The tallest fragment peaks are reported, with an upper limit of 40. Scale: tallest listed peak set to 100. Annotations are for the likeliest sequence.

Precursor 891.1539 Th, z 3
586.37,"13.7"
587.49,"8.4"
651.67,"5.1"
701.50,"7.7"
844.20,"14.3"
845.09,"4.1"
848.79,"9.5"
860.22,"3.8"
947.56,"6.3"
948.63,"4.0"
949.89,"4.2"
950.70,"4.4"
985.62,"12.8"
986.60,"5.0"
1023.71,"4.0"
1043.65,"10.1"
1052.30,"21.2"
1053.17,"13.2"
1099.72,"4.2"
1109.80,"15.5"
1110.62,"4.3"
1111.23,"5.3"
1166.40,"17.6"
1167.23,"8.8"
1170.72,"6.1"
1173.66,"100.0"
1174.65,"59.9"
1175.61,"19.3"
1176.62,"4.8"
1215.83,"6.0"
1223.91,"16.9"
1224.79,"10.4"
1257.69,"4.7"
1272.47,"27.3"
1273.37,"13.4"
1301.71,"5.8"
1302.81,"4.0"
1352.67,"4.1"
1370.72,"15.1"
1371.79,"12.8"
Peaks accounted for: y(5) (586.37), y(6) (701.50), y(8) (947.56), y(10) (1173.66), y(11) (1301.71), y(16)++ (844.20), y(19)++ (1023.71), y(20)++ (1052.30), y(21)++ (1109.80), y(22)++ (1166.40), y(23)++ (1223.91), y(24)++ (1272.47), y(24)+++ (848.79), b(9) (985.62), b(11) (1099.72), b(12) (1170.72), b(13) (1257.69), b(14) (1370.72), b(14)-H2O (1352.67), y(8) isotope (948.63), b(9) isotope (986.60), y(10) isotope (1174.65), y(11) isotope (1302.81), b(14) isotope (1371.79)
Candidate: KPDIDGFLVGGASLKPEFVDIINAR
How sure: 0.99
Other contenders: none found
PTMs: none
Chemical formula: C122H195N31O36
Intensity explained: 76%
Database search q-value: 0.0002
Source protein: Triosephosphate isomerase (Tpi, P29613)
Residues: 222-246
Taxon: Drosophila melanogaster
Order not fixed by the main ion series: F7-V9, P16-E17, F18-V19, I21-R25

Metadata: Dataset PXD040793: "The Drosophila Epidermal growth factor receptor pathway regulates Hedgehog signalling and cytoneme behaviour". Organism of origin: Drosophila melanogaster. The sample: material: whole larvae; genotype: act-Gal4, Gal80ts > UAS-Ihog-RFP; treatment: RFP-Trap pull-down of Ihog-RFP; time: 18 h transgene expression; extract: RFP-Trap immunoprecipitate. Proteins were cut into peptides with trypsin. Recorded with CID fragmentation (instrument: LTQ Orbitrap Velos). Expect fragment mass errors of up to 0.5 m/z.